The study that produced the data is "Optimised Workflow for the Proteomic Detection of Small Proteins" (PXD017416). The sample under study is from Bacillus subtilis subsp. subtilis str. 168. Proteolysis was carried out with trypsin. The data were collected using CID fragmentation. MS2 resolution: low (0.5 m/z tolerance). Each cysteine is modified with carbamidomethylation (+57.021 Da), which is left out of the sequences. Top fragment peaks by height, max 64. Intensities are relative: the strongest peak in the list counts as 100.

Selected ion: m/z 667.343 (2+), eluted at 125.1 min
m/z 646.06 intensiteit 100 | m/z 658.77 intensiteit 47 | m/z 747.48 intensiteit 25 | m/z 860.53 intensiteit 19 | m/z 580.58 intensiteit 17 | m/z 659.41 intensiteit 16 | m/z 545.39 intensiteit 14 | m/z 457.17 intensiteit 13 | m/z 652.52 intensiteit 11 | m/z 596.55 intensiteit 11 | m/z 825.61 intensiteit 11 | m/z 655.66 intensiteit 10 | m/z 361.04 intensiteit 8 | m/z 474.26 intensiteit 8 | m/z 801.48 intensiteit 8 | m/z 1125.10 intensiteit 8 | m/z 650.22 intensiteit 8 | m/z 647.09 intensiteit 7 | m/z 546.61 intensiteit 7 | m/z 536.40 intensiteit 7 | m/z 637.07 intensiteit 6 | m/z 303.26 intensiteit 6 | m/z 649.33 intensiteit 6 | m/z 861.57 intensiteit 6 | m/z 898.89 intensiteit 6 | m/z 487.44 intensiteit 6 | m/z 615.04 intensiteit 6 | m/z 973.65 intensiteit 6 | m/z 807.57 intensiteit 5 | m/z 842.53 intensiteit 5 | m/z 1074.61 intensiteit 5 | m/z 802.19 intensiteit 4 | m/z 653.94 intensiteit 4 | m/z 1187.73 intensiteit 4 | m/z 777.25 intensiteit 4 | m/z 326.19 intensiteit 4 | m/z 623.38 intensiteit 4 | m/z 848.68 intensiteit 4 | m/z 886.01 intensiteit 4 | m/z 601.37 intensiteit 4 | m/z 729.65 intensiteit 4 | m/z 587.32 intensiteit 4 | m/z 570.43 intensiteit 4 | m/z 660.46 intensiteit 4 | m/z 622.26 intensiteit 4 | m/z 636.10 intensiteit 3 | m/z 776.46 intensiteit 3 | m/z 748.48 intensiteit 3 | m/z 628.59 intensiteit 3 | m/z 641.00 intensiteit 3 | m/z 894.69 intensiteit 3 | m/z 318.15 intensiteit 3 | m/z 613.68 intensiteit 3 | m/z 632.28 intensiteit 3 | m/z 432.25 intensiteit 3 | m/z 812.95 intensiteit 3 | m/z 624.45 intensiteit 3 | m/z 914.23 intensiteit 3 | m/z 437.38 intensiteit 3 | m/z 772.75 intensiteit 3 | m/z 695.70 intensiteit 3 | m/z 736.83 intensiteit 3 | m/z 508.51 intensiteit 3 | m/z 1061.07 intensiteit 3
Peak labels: y2 303.26, b3 361.04, y3 432.25, b4-17 457.17, b4 474.26, y4 545.39, y10^2 580.58, b5 587.32, precursor-18^2 658.77, y6 747.48, y6 M+1 748.48, y7-18 842.53, y7 860.53, y7 M+1 861.57, y8 973.65, b10 1187.73
Candidates:
- (carb)-MGELLSDLERK [strong, 85%]
Elemental formula: C55H96N16O20S
Backbone bonds with an ion: 8 of 10
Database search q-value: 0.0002
Taxon: Bacillus subtilis
Neutral mass: 1332.671 Da
Residues the ladder does not order: G2-E3, S6-D7